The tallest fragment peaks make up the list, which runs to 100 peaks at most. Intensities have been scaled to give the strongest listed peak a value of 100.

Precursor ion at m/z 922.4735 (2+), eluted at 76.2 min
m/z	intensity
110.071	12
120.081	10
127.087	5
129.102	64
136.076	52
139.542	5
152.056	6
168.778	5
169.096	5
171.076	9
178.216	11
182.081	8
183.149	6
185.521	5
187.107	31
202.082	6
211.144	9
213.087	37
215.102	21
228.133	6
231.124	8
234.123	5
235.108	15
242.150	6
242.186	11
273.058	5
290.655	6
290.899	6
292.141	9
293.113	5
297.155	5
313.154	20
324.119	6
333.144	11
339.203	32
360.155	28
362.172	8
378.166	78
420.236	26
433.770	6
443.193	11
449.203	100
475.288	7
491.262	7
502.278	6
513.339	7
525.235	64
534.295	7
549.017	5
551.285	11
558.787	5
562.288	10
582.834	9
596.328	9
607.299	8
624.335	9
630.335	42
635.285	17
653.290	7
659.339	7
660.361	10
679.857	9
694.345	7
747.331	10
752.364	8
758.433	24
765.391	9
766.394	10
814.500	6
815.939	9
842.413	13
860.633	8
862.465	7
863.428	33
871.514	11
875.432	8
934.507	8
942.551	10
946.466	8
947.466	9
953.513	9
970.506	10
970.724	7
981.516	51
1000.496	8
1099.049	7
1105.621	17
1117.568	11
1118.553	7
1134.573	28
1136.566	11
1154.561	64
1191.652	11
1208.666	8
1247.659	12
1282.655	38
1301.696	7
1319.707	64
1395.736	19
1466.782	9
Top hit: DVYAIKPGHPLQPDFF
Estimated probability: 99%
Modifications: none
Calculated monoisotopic mass: 1842.9305 Da
Error: +1.1 ppm
Cleavages seen: 10 of 15
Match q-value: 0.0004
Organism: Homo sapiens
Observed mass: 1842.932 Da
Residues the ladder does not order: D1-V2, P7-G8, P10-L11, P13-D14
Fragment assignments: 449.203 = b4 | 378.166 = b3 | 1154.561 = y10 | 525.235 = y4 | 1319.707 = b12 | 136.076 = imm. Y | 981.516 = b9 | 630.335 = int PGHPLQ | 1282.655 = y11 | 213.087 = int PD | 863.428 = y7 | 339.203 = int PLQ | 187.107 = a2 | 360.155 = b3-H2O | 420.236 = int KPGH | 215.102 = b2 | 313.154 = y2 | 1395.736 = y12 | 635.285 = y5-H2O | 235.108 = int YA | 110.071 = imm. H | 1136.566 = y10-H2O | 242.186 = int IK | 1191.652 = b11 | 551.285 = int PLQPD | 120.081 = imm. F | 660.361 = b12^2 | 562.288 = b5 | 766.394 = b14^2 | 1466.782 = y13 | 953.513 = a9 | 292.141 = int PGH | 211.144 = int PL | 596.328 = b11^2 | 1000.496 = y8 | 491.262 = b9^2 | 653.290 = y5 | 1301.696 = b12-H2O | 534.295 = a5 | 242.150 = int LQ | 502.278 = int PGHPL | 183.149 = int PL-CO

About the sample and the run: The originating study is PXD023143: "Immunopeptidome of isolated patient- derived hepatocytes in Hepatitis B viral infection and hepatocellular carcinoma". The sample comes from Homo sapiens. Recorded for this sample: extract: HLA-I bound peptides (immunoprecipitation). Digestion: none; peptides measured without protease treatment. MS2 spectra: HCD, acquired on Orbitrap Fusion Lumos.